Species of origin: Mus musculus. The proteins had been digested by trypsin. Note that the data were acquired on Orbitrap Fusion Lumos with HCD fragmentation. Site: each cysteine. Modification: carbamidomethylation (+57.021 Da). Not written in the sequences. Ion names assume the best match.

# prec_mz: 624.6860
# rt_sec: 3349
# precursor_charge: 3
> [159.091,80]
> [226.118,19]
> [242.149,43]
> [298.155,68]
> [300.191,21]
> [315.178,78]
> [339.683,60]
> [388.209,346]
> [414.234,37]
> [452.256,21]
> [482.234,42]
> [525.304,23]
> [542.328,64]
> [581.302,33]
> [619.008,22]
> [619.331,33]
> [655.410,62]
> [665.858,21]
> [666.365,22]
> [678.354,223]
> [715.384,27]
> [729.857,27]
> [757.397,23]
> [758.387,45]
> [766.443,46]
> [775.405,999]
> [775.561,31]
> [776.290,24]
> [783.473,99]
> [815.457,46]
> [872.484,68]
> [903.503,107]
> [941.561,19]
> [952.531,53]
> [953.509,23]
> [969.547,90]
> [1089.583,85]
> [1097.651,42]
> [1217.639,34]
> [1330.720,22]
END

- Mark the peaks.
  159.09 (Imm-W), 226.12 (b2-NH3), 242.15 (LQ internal), 300.19 (SLV internal), 315.18 (WK internal), 339.68 (y6++), 388.21 (y7++), 414.23 (NSLV internal), 452.26 (y8++), 482.23 (y4), 525.30 (b5-NH3), 542.33 (b5), 581.30 (y5), 619.01 (parent-NH3+++), 655.41 (b6), 665.86 (y11++), 666.37 (y11++ M+1), 678.35 (y6), 757.40 (y7-H2O), 758.39 (y7-NH3), 766.44 (b7-NH3), 775.41 (y7), 783.47 (b7), 815.46 (y14++), 872.48 (y15++), 903.50 (y8), 952.53 (b8-NH3), 969.55 (b8), 1089.58 (y9), 1097.65 (b9), 1217.64 (y10), 1330.72 (y11)

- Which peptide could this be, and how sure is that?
  KNSLVLQWKPPVYSGR
Certainty: 99%

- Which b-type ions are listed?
  b5, b6, b7, b8 and b9.